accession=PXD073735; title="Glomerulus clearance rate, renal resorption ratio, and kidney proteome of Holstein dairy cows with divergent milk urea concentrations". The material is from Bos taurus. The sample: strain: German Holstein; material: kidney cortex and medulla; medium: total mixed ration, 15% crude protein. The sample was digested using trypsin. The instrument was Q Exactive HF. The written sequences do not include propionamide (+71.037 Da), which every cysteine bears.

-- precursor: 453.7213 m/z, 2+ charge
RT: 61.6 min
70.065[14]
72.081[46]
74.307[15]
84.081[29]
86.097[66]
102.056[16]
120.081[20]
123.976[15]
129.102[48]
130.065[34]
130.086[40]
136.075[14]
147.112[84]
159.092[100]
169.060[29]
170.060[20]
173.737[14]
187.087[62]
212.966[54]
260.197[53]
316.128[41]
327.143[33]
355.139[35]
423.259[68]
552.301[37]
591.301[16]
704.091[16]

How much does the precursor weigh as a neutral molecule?
Neutral mass: 905.428 Da; formula: (m/z − 1.00728) × 2.

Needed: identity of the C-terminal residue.
K (lysine).

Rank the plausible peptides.
- (-17.03)-QGWEYLK, 99%

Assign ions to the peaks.
147.112: y_1
260.197: y_2
423.259: y_3
552.301: y_4
169.060: b_2
355.139: b_3
129.102: y_1-H2O
130.086: y_1-NH3
327.143: a_3
316.128: int. WE
84.081: imm(K-NH3)
86.097: imm(L/I)
102.056: imm(E)
136.075: imm(Y)
159.092: imm(W)

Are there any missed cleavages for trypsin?
No site was missed.

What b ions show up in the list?
b2 and b3.

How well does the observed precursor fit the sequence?
The calculated value is m/z 453.7214, and the resulting error is -0.3 ppm.